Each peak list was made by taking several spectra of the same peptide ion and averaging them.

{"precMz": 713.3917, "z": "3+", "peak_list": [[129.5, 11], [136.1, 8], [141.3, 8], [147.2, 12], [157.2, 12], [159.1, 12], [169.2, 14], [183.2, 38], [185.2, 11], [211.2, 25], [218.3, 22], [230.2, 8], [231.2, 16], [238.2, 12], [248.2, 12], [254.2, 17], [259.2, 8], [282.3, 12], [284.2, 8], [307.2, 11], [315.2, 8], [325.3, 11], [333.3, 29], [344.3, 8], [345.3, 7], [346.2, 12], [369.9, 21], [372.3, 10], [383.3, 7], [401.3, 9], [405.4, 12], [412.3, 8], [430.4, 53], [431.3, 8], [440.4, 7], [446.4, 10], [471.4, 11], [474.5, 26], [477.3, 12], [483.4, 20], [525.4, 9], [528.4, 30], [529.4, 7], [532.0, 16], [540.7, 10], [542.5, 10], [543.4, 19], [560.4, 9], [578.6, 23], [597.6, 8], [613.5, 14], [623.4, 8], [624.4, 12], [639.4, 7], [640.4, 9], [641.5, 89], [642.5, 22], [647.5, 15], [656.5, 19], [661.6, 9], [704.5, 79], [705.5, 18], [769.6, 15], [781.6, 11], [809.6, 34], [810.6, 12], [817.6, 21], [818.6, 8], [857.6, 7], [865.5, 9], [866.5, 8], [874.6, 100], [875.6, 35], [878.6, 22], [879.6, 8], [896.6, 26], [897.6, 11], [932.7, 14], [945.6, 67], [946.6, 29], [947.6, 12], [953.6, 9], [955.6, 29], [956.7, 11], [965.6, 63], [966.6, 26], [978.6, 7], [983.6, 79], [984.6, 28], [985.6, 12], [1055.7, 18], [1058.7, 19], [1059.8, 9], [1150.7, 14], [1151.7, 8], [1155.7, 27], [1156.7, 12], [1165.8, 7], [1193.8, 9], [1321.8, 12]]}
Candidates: {"ERLEIPASSPLAGLGSNLWK": "high, 99%"}
Residues whose order the peaks leave open: E1-E4
Fragment matches:
147.2	y1
159.1	W immonium
315.2	y2-H2O
333.3	y2
369.9	b6++
405.4	b7++
446.4	y3
528.4	b4
529.4	b4 M+1
532.0	b10-H2O++
542.5	y4-H2O
543.4	y4-NH3
560.4	y4
578.6	y11++
597.6	b11++
623.4	b5-H2O
641.5	b5
642.5	b5 M+1
647.5	y5
661.6	b13++
704.5	y6
705.5	y6 M+1
809.6	b7
810.6	b7 M+1
817.6	y7
818.6	y7 M+1
857.6	y8-NH3
874.6	y8
875.6	y8 M+1
878.6	b8-H2O
896.6	b8
897.6	b8 M+1
945.6	y9
946.6	y9 M+1
955.6	a9
965.6	b9-H2O
983.6	b9
984.6	b9 M+1
1058.7	y10
1059.8	y10 M+1
1155.7	y11
1156.7	y11 M+1
1165.8	a11
1193.8	b11
1321.8	b13

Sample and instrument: The sample material stems from Zea mays. Which fragmentation method? HCD. Fragment tolerance: 0.5 m/z.